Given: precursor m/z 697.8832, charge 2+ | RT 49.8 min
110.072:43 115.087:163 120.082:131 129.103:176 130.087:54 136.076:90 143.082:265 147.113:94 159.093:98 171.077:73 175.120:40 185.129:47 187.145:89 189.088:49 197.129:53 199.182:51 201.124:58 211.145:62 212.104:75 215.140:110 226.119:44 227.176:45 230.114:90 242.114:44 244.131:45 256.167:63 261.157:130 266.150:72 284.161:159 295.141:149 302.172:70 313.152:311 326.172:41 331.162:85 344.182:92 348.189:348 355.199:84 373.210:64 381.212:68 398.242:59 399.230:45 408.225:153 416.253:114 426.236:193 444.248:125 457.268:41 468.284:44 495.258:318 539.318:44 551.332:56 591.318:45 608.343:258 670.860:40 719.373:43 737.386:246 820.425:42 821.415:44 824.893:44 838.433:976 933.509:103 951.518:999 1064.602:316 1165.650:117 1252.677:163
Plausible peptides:
#1 AASTLLTELFSNK (confidence 0.99)
Modifications: none | Elemental formula: C62H103N15O21 | Theoretical neutral mass: 1393.7453 Da | Precursor error: +4.7 ppm | Intensity explained: 83% | From protein: N-acetylglutamate synthase, mitochondrial (NAGS, Q8N159) | Organism: Homo sapiens | Observed mass: 1393.752 Da | Order not fixed by the main ion series: none
Fragment matches:
110.072 43 ?
115.087 163 a2
120.082 131 immonium F
129.103 176 y1-H2O
130.087 54 y1-NH3
136.076 90 ?
143.082 265 b2
147.113 94 y1
159.093 98 ?
171.077 73 int. ST-H2O
175.120 40 ?
185.129 47 ?
187.145 89 int. TL-CO
189.088 49 int. ST
197.129 53 int. TL-H2O
199.182 51 int. LL-CO
201.124 58 ?
211.145 62 ?
212.104 75 b3-H2O
215.140 110 int. TL
226.119 44 ?
227.176 45 int. LL
230.114 90 b3
242.114 44 ?
244.131 45 y2-NH3
256.167 63 ?
261.157 130 y2
266.150 72 ?
284.161 159 int. STL-H2O
295.141 149 ?
302.172 70 int. STL
313.152 311 b4-H2O
326.172 41 int. LTE-H2O
331.162 85 b4
344.182 92 int. LTE
348.189 348 y3
355.199 84 ?
373.210 64 int. ASTL
381.212 68 ?
398.242 59 ?
399.230 45 ?
408.225 153 ?
416.253 114 a5
426.236 193 b5-H2O
444.248 125 b5
457.268 41 int. LLTE
468.284 44 ?
495.258 318 y4
539.318 44 b6-H2O
551.332 56 ?
591.318 45 y5-NH3
608.343 258 y5
670.860 40 ?
719.373 43 y6-H2O
737.386 246 y6
820.425 42 y7-H2O
821.415 44 y7-NH3
824.893 44 ?
838.433 976 y7
933.509 103 y8-H2O
951.518 999 y8
1064.602 316 y9
1165.650 117 y10
1252.677 163 y11

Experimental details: Material from Homo sapiens was analysed. These are HCD spectra.